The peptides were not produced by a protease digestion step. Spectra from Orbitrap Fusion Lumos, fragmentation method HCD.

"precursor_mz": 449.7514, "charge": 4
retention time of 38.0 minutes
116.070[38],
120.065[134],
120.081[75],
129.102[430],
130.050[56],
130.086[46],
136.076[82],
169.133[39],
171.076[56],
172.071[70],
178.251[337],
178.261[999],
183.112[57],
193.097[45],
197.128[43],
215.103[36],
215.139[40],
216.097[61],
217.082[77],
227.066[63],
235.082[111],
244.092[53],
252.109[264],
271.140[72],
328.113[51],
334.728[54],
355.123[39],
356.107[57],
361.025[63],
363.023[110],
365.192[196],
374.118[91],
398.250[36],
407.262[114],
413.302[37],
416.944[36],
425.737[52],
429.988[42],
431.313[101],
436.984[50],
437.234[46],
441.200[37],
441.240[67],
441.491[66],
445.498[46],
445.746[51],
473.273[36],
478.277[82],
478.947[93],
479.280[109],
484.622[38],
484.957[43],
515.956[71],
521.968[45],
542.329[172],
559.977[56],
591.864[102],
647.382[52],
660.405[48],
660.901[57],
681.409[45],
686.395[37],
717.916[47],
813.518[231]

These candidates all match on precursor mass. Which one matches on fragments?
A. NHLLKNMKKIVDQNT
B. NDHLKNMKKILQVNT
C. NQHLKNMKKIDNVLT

NHLLKNMKKIVDQNT, listed as A. Matching b and y ions: 8 for A, 1 for B and 1 for C.

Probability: 99%
Interpreted peaks: b2 252.109; b3 365.192; y1 120.065; b2-NH3 235.082; b12^3 iso1 479.280; b12^3 478.947; b4 478.277; y2-NH3 217.082; y2-H2O 216.097; b11^2 iso1 660.901; p-NH3^4 iso1 445.746; b11^2 660.405; b12^2 717.916; p-NH3^4 445.498; y8^2 473.273